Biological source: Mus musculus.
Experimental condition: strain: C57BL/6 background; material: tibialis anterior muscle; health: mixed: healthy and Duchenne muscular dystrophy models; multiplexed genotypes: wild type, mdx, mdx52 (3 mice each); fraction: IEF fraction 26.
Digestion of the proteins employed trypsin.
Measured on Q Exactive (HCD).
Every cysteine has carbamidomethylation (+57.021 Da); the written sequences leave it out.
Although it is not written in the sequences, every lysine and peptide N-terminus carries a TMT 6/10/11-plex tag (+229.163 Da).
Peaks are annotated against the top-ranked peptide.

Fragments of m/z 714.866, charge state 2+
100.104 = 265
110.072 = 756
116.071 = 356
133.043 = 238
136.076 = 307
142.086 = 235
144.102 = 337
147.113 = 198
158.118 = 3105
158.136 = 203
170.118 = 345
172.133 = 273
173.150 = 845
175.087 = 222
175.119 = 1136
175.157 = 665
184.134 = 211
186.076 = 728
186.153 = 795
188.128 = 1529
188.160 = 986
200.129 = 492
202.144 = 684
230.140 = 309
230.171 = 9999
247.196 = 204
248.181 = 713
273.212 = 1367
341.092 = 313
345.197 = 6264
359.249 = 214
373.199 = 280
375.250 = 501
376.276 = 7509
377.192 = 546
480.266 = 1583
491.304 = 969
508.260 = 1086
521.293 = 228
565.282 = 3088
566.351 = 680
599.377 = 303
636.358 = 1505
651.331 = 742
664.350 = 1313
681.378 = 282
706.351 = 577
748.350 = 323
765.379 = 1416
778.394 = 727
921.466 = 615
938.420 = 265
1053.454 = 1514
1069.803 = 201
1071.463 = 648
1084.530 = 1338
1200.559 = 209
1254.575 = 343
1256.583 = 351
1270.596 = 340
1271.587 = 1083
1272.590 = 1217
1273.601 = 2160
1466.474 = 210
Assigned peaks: 376.276 = y1 +K; 491.304 = y2 +D; 651.331 = y3 +C; 765.379 = y4 +N; 921.466 = y6 +GV; 1084.530 = y7 +Y; 345.197 = b1 +D; 508.260 = b2 +Y; 565.282 = b3 +G; 664.350 = b4 +V; 778.394 = b5 +N; 938.420 = b6 +C; 1053.454 = b7 +D; 359.249 = y1-NH3; 748.350 = y4-NH3; 480.266 = a2; 636.358 = a4; 706.351 = p-NH3^2; 133.043 = imm. C(cam); 136.076 = imm. Y; 230.171 = whole tag
Peptide call: DYGVNCDK 99%
Monoisotopic mass: 1427.7121 Da; Cleavages seen: 7 of 7; From protein: Transcription elongation factor A protein 3 (Tcea3, P23881); Protein positions: 206-213; Organism: Mus musculus; Precursor neutral mass: 1427.717 Da